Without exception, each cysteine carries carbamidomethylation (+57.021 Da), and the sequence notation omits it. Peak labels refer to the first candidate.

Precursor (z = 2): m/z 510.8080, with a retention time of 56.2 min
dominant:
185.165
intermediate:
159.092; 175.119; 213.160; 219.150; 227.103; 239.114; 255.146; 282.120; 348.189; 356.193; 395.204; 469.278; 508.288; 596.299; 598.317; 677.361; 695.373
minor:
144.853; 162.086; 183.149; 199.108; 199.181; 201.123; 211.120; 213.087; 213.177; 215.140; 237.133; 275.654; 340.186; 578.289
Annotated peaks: 185.165 -> a2, 199.108 -> internal PE-CO, 211.120 -> internal TH-CO, 213.160 -> b2, 215.140 -> internal LT, 227.103 -> internal PE, 237.133 -> y2-H2O, 239.114 -> internal TH, 255.146 -> y2, 340.186 -> internal LPE, 348.189 -> y6 2+, 356.193 -> y3, 469.278 -> y4, 598.317 -> y5, 677.361 -> y6-H2O, 695.373 -> y6
Proposed sequence: VILPELTHV
Probability: 0.99
Mods: none; Elemental formula: C48H81N11O13; Monoisotopic mass: 1019.6015 Da; Error: -0.1 ppm; Intensity explained: 69%; Organism: Madurella mycetomatis; Neutral mass: 1019.601 Da; Specificity: one end was not made by the enzyme

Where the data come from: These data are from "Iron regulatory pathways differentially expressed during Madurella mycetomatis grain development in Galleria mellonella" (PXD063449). This sample is of Madurella mycetomatis origin. Experimental condition: strain: MM55; material: mycelia; treatment: iron limitation; time: 7 days; medium: iron-deplete yeast nitrogen base with glucose and glutamine, pH 6.5; extract: SDS lysate, FASP tryptic digest. Cleavage enzyme: trypsin. Acquired on Q Exactive with HCD.